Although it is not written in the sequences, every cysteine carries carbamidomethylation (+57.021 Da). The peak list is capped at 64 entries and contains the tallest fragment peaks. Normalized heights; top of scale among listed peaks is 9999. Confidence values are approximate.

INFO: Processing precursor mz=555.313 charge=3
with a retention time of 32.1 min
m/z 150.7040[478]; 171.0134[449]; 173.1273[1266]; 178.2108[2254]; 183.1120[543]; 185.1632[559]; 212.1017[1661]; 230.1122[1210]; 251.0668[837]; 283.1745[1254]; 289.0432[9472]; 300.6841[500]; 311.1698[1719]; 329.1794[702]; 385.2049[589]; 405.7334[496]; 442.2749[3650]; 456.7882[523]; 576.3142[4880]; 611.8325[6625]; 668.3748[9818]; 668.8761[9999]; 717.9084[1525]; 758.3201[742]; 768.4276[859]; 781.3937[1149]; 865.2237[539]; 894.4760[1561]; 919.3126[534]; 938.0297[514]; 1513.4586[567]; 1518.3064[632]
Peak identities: 212.10: b3-H2O; 230.11: b3; 311.17: b4-H2O; 329.18: b4; 405.73: y7(2+); 442.27: y4; 576.31: y11(2+); 611.83: b13(2+); 668.37: b14(2+); 668.88: b14(2+) iso1; 717.91: y14(2+); 768.43: y15(2+)
Leading candidate: GATVIAGGNIRPDIGPR [fairly confident, 90%]
Chemical formula: C71H122N24O22; Matched intensity: 63%; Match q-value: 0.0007; Protein: Putative succinate-semialdehyde dehydrogenase [NADP(+)] (gabD2, A0R4Q0); Species: Mycolicibacterium smegmatis

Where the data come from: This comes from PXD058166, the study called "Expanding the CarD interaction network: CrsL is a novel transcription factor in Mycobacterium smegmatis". The origin of the sample is Mycolicibacterium smegmatis. Sample details: material: cells; genotype: wild type (untagged); time: exponential phase (6 h); medium: Middlebrook 7H9 with 0.2% glycerol and 0.05% Tween 80; extract: anti-FLAG immunoprecipitation eluate. Enzyme: trypsin. The mass spectrometer used was Orbitrap Fusion Lumos, with HCD as the fragmentation method.